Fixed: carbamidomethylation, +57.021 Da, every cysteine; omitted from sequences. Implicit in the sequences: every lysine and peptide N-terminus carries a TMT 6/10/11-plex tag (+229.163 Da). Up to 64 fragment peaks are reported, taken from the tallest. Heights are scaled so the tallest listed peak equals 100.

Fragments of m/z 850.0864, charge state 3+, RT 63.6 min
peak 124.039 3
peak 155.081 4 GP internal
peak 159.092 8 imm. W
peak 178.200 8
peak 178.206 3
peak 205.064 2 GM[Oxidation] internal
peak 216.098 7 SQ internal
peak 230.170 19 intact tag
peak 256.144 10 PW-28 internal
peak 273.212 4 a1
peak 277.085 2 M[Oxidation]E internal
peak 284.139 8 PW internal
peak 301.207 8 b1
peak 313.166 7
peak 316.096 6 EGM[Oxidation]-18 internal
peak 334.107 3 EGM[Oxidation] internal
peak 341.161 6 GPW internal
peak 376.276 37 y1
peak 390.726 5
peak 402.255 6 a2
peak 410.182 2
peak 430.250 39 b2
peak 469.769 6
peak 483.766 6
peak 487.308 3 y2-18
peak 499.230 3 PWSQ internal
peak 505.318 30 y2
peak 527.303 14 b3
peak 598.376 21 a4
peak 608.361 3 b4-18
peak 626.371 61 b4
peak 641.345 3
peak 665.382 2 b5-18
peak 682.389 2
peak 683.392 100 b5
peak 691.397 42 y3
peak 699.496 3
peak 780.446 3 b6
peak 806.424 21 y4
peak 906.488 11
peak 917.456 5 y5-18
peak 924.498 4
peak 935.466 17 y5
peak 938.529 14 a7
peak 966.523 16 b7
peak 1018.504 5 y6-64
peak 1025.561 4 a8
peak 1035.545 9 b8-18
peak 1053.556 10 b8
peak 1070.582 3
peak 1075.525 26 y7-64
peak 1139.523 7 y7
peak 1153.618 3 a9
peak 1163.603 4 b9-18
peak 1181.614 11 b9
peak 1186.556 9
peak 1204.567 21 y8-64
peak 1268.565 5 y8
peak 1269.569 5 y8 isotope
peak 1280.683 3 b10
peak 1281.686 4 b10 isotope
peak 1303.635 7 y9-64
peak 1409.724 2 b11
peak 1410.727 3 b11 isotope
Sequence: AEPVGPWSQVEGM[Oxidation]EDWEK - confident, 99%
Calculated mass: 2547.2357 Da | Precursor mass error: +0.6 ppm | Cleavages seen: 16 of 17 | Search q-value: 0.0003 | Protein: Zinc-alpha-2-glycoprotein (Azgp1, Q64726) | Position in protein: 63-80 | Organism: Mus musculus

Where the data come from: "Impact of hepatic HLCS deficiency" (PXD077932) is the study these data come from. The sample was prepared from Mus musculus. Liver lysed in 8 M urea/TEAB, digested with LysC and trypsin, TMT 10-plex labelled, basic pH reverse-phase fractionation into 24 fractions, each run 2 h on Easy nLC 1200 with Orbitrap Fusion Lumos, HCD MS2. Sample conditions: run type: fraction series; material: liver; genotype: Hlcs floxed; time: 24 h fasted; tmt mix: eGFP-injected control and iCre-injected Hlcs liver knockout; fraction: 16. Digested with trypsin. Instrument: Orbitrap Fusion Lumos (fragmentation by HCD).